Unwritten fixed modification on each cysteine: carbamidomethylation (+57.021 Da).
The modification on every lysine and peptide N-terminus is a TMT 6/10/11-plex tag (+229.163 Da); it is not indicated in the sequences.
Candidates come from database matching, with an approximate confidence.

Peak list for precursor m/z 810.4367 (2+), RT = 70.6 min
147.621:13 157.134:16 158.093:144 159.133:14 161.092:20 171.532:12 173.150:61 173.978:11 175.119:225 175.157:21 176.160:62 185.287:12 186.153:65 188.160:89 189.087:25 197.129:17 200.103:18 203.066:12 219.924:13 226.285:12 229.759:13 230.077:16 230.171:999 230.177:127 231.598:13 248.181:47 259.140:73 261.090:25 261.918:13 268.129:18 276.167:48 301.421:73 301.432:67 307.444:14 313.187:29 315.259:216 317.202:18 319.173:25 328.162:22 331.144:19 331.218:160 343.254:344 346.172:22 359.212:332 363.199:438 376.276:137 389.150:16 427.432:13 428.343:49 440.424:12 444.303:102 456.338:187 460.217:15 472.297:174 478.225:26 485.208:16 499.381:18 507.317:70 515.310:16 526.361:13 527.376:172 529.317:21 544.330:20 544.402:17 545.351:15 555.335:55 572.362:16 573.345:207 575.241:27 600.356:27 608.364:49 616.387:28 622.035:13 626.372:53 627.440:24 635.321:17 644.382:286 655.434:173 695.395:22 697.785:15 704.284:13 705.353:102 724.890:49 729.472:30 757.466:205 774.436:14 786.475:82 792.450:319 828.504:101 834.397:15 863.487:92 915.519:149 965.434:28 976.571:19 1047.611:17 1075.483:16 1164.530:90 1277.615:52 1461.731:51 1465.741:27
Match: LLAQMEINDSTR, 99%
PTMs: only the fixed ones; Elemental formula: C65[13C]4H119N18[15N]O23S; Precursor mass error: +2.3 ppm; Bonds covered: 10 of 11; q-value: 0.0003; From protein: Neurobeachin (Nbea, Q9EPN1); Position in protein: 2845-2856; Neutral mass: 1618.859 Da; Order taken from the database: I7-N8
Assigned peaks: 158.093 = y1-NH3, 175.119 = y1, 230.171 = whole tag, 259.140 = y2-NH3, 276.167 = y2, 313.187 = int LAQ, 315.259 = a1, 331.144 = int AQM, 343.254 = b1, 346.172 = y3-NH3, 363.199 = y3, 389.150 = int QME, 428.343 = a2, 456.338 = b2, 460.217 = y4-H2O, 478.225 = y4, 499.381 = a3, 527.376 = b3, 575.241 = y5-NH3, 627.440 = a4, 655.434 = b4, 705.353 = y6, 786.475 = b5, 834.397 = y7, 915.519 = b6, 965.434 = y8, 1075.483 = y9-H2O, 1164.530 = y10, 1277.615 = y11
Further peaks fit a co-eluting peptide: EITALAPSTMK (2+), giving 376.276 = y1, 472.297 = b2, 507.317 = y2, 573.345 = b3, 608.364 = y3, 644.382 = b4, 695.395 = y4, 757.466 = b5, 792.450 = y5, 828.504 = b6, 863.487 = y6, 976.571 = y7, 1047.611 = y8

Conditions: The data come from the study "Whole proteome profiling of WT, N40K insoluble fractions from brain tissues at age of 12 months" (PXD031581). Taxonomy: Mus musculus. Cleaved with trypsin. These are HCD spectra acquired on Q Exactive HF.